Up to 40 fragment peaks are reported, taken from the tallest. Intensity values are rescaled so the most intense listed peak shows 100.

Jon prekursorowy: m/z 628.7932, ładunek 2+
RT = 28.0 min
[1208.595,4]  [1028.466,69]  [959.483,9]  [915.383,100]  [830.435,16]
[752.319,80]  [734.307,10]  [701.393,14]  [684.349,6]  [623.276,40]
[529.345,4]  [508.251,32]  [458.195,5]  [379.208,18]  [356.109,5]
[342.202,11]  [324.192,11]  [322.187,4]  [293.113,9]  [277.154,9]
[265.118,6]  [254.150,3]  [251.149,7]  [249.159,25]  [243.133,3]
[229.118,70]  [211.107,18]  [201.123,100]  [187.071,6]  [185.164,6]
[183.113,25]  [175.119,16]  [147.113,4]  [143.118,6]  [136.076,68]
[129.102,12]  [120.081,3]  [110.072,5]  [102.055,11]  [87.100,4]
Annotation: 102.055 -> a1 | 120.081 -> imm. F | 136.076 -> imm. Y | 175.119 -> y1 | 187.071 -> int. EG | 201.123 -> a2 | 211.107 -> b2-H2O | 229.118 -> b2 | 249.159 -> int. LY-CO | 265.118 -> int. YE-CO | 277.154 -> int. LY | 293.113 -> int. YE | 322.187 -> y2 | 324.192 -> b3-H2O | 342.202 -> b3 | 379.208 -> y3 | 458.195 -> y7(2+) | 508.251 -> y4 | 623.276 -> y5 | 734.307 -> y6-H2O | 752.319 -> y6 | 915.383 -> y7 | 1028.466 -> y8
Potential peptides:
1. EVLYEDEGFR (0.99)
Modifications: none | Calculated monoisotopic mass: 1255.5721 Da | Protein's organism: Homo sapiens | Precursor neutral mass: 1255.572 Da

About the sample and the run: Sample source (organism): Homo sapiens. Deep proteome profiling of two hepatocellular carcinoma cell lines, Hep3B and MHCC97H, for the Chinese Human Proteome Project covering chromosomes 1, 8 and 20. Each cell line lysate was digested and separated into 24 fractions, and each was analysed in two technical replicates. Sample conditions: run type: fraction series; strain: Hep3B; material: cells; health: hepatocellular carcinoma; method: Q Exactive, data-dependent LC-MS/MS; fraction: fraction 15. Frag. method: HCD.